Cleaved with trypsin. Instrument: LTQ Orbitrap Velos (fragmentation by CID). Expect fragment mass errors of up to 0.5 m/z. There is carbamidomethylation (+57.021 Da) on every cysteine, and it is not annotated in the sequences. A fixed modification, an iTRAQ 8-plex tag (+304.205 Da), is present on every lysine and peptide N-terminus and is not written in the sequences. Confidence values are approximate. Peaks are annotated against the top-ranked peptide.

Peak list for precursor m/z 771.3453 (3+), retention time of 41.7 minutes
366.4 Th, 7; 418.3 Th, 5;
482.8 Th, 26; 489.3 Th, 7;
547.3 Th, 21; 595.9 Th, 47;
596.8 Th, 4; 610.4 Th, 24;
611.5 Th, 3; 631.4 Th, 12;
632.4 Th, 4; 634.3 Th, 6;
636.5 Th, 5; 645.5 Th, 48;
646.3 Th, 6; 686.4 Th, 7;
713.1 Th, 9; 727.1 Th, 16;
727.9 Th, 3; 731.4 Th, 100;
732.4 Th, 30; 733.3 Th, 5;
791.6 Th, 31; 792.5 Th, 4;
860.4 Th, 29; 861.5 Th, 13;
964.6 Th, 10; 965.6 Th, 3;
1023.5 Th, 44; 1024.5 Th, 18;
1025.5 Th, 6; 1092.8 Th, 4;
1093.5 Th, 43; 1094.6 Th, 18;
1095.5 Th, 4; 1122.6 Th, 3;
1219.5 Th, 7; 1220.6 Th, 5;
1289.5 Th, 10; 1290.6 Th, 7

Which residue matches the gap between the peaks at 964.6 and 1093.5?
Peak-to-peak difference 128.9; matches glutamate (E), residue mass 129.0.

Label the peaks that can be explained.
y3 +NER = 418.3; y4 +E = 547.3; y5 +S = 634.3; y6 +P = 731.4; y6++ = 366.4; y7 +E = 860.4; y8 +Y = 1023.5; y9 +V = 1122.6; y10 +P = 1219.5; y10++ = 610.4; b3 +HED = 686.4; b5 +YD = 964.6; b5++ = 482.8; b6 +E = 1093.5; b7++ +P = 595.9; b8++ +V = 645.5; b9++ +Y = 727.1; b10++ +E = 791.6; b8-H2O++ = 636.5; y7 isotope = 861.5; b5 isotope = 965.6; y8 isotope = 1024.5; b6 isotope = 1094.6; y10 isotope = 1220.6

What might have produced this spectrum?
HEDYDEPVYEPSENER
Estimated confidence: 0.99
Could also be: -

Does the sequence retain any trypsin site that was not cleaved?
Missed sites: 0.

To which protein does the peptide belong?
Aspartate-beta-hydroxylase (Asph, A0ABK0M848, Rattus norvegicus), residues 273 to 288; number of other genes with the same peptide: 1.

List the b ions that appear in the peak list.
b3, b5, b6, b7, b8, b9 and b10.

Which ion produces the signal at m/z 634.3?
The peak at m/z 634.3 is the ion y5, which here means the last 5 residues (SENER), charge 1+.